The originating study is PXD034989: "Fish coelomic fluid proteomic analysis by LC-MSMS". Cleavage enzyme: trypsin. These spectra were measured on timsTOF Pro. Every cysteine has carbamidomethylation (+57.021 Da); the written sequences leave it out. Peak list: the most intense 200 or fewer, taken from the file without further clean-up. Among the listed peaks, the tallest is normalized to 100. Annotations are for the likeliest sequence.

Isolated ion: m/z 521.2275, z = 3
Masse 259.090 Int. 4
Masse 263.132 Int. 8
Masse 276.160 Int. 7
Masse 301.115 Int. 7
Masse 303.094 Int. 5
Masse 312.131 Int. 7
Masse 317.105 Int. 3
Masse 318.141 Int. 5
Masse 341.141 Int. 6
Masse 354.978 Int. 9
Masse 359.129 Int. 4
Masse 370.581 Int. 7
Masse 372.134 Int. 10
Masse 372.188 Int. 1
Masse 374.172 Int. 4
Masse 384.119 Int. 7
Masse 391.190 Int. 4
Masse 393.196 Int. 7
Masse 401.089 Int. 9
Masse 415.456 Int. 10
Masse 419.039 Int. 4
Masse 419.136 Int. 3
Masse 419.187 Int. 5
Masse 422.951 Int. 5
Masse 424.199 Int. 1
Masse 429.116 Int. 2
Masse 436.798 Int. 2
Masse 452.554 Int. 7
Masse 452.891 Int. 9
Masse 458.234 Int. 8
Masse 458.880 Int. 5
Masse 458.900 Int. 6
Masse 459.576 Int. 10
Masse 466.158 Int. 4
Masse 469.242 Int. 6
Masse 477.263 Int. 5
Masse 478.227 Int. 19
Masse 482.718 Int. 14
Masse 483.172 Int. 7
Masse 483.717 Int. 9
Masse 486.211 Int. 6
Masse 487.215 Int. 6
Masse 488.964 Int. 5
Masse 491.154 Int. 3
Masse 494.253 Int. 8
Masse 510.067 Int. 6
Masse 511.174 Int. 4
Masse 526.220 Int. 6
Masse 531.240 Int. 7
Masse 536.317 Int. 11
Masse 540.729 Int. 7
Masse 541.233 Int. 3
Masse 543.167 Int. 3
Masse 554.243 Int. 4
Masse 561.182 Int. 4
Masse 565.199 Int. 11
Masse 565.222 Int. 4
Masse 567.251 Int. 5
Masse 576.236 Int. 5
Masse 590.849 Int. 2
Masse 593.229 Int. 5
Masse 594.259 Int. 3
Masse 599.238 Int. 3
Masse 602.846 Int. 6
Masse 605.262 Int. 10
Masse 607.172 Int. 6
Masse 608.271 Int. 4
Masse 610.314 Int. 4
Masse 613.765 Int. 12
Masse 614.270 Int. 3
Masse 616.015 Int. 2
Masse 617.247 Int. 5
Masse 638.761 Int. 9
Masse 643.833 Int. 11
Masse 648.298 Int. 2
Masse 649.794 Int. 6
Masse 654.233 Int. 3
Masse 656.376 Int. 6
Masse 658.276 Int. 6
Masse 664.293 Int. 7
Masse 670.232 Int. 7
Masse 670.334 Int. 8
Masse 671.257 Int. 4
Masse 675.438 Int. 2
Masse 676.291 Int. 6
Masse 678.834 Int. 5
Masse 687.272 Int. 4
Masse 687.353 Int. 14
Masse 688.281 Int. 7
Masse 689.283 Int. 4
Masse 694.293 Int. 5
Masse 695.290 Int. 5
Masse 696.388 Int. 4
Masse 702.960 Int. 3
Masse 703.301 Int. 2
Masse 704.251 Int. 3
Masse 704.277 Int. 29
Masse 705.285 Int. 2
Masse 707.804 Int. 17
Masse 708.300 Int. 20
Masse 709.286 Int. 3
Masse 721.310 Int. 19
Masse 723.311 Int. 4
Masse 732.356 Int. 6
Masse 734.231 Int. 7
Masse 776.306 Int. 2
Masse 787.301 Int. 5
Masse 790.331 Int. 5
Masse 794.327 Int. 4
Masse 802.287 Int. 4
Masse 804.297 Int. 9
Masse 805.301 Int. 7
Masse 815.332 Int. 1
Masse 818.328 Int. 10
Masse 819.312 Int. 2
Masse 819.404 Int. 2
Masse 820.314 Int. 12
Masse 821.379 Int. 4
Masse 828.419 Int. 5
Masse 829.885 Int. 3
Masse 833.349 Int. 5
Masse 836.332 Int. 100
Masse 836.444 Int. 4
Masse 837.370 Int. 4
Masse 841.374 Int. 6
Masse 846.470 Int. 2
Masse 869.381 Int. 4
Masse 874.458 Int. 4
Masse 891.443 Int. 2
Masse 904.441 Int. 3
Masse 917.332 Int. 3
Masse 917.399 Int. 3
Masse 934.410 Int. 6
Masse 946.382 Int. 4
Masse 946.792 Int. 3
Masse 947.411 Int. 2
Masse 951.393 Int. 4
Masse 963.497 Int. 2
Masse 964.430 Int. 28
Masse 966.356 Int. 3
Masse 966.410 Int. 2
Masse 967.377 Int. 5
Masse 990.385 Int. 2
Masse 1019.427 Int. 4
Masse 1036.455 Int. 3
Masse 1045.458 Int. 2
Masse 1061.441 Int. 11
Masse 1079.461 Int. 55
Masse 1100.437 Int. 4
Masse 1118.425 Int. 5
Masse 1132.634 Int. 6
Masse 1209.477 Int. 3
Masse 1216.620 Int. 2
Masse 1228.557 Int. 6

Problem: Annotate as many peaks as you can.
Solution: 318.141: b3-H2O, 372.188: int(KDQ), 374.172: y3-NH3, 391.190: y3, 478.227: y4, 482.718: y8++, 487.215: int(DKDQ), 576.236: y5-NH3, 605.262: y10-NH3++, 613.765: y10++, 614.270: y10++ iso1, 664.293: y11++, 694.293: b12++, 704.277: y6-NH3, 705.285: y6-NH3 iso1, 707.804: y12++, 708.300: y12++ iso1, 721.310: y6, 818.328: y7-H2O, 819.312: y7-NH3, 836.332: y7, 841.374: b7, 947.411: y8-NH3, 964.430: y8, 1061.441: y9-H2O, 1079.461: y9, 1209.477: y10-NH3

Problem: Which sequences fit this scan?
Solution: FSTFDKDQDSDTR
Reliability: very strong, 99%

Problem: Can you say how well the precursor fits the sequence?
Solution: The theoretical value, m/z 521.2304, yields a relative error of -5.5 ppm.

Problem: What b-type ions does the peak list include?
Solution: b7 and b12.